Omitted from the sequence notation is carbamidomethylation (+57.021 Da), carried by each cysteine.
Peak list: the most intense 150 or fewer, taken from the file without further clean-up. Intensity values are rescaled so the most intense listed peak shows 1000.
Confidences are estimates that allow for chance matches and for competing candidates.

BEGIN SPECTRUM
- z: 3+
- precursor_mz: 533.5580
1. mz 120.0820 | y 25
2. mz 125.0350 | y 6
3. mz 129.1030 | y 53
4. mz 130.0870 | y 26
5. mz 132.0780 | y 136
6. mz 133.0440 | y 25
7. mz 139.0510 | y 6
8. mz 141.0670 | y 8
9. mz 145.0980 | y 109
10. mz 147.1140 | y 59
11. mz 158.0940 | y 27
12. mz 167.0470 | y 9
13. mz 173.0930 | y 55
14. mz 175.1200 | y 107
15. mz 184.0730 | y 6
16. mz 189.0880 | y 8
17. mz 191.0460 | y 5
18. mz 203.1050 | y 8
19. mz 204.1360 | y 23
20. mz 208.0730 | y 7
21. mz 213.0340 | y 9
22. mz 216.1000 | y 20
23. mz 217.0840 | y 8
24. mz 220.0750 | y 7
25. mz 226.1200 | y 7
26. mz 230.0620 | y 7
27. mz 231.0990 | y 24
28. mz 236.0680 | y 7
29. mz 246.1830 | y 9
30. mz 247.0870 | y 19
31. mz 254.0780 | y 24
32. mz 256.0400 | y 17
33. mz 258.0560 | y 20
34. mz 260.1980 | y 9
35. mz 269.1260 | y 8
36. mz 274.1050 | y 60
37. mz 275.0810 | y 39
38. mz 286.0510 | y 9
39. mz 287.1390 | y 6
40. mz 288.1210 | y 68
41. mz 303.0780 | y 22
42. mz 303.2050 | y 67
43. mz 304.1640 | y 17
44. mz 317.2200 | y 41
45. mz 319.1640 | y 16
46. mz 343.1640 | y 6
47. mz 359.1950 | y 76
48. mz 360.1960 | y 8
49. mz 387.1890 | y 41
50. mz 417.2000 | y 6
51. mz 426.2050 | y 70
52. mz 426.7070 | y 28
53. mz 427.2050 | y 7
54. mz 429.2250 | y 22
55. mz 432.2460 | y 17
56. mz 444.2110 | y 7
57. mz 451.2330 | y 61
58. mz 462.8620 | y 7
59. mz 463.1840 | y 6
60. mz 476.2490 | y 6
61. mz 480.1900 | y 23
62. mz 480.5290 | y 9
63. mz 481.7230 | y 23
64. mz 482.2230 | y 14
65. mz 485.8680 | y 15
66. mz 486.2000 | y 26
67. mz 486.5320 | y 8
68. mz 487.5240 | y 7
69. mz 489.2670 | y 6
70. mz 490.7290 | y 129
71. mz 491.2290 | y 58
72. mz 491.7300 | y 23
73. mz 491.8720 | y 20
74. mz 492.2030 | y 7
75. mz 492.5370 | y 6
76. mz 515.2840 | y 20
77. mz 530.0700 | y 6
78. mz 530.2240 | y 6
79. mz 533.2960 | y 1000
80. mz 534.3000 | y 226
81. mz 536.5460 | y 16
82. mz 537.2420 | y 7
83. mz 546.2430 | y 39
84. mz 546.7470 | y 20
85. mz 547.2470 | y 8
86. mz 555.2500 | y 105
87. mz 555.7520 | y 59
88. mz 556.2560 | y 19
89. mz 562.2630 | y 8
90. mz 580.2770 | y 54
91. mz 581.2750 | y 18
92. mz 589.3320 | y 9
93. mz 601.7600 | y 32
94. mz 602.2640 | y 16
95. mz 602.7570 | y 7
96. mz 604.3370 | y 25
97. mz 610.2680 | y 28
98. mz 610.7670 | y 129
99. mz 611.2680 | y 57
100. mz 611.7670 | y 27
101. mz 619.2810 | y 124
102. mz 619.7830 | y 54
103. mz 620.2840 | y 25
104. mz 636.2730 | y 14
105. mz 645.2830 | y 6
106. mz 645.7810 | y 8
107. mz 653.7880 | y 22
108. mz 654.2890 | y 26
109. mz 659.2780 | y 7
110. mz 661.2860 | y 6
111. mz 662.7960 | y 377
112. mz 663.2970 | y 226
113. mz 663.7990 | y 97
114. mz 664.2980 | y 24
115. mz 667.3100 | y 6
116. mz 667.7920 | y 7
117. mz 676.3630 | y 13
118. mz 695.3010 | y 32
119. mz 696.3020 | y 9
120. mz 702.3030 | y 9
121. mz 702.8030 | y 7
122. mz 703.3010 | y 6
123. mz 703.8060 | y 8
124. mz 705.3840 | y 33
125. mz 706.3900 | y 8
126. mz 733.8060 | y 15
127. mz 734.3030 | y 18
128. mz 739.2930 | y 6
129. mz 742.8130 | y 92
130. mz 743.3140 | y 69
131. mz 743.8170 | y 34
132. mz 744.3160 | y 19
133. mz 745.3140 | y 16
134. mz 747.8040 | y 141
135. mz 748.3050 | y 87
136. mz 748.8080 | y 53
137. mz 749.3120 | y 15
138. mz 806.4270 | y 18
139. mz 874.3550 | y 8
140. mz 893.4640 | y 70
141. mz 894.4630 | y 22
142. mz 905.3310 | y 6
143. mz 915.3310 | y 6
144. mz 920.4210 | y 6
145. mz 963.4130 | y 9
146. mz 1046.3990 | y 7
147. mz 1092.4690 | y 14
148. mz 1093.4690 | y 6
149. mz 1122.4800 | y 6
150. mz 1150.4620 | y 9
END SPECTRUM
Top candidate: NCSQEERDEFER, very high, 99%
Mods: only the fixed ones
Molecular formula: C62H95N21O27S
Theoretical neutral mass: 1597.6427 Da
Share of listed intensity explained: 44%
Cleavages seen: 11 of 11
Precursor neutral mass: 1597.652 Da
Order not fixed by the main ion series: none
Fragment ions:
- 120.0820: imm F
- 133.0440: imm C(cam)
- 158.0940: y1-17
- 175.1200: y1
- 216.1000: int(SQ)
- 226.1200: y3^2+
- 247.0870: a2
- 258.0560: b2-17
- 275.0810: b2
- 287.1390: y2-17
- 304.1640: y2
- 417.2000: y6-18^2+
- 426.2050: y6^2+
- 426.7070: y6^2+ iso1
- 427.2050: y6^2+ iso2
- 451.2330: y3
- 481.7230: y7-18^2+
- 482.2230: y7-18^2+ iso1
- 490.7290: y7^2+
- 491.2290: y7^2+ iso1
- 491.7300: y7^2+ iso2
- 530.2240: int(EERD)
- 546.2430: y8-18^2+
- 546.7470: y8-18^2+ iso1
- 547.2470: y8-18^2+ iso2
- 555.2500: y8^2+
- 555.7520: y8^2+ iso1
- 556.2560: y8^2+ iso2
- 562.2630: y4-18
- 580.2770: y4
- 581.2750: y4 iso1
- 610.2680: y9-18^2+
- 610.7670: y9-17^2+
- 611.2680: y9-17^2+ iso1
- 611.7670: y9-17^2+ iso2
- 619.2810: y9^2+
- 619.7830: y9^2+ iso1
- 620.2840: y9^2+ iso2
- 653.7880: y10-18^2+
- 654.2890: y10-17^2+
- 662.7960: y10^2+
- 663.2970: y10^2+ iso1
- 663.7990: y10^2+ iso2
- 664.2980: y10^2+ iso3
- 695.3010: y5
- 696.3020: y5 iso1
- 733.8060: y11-18^2+
- 734.3030: y11-17^2+
- 742.8130: y11^2+
- 743.3140: y11^2+ iso1
- 743.8170: y11^2+ iso2
- 744.3160: y11^2+ iso3
- 1092.4690: y8-17
- 1093.4690: y8-17 iso1

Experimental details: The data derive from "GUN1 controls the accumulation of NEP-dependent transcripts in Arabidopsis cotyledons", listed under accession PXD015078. The origin of the sample is Arabidopsis thaliana. The sample: strain: Col-0; genotype: wild type; material: seedlings (cotyledons); treatment: lincomycin; time: 6 days after sowing; extract: soluble protein fraction. Digestion of the proteins employed trypsin. Spectrometer: Q Exactive.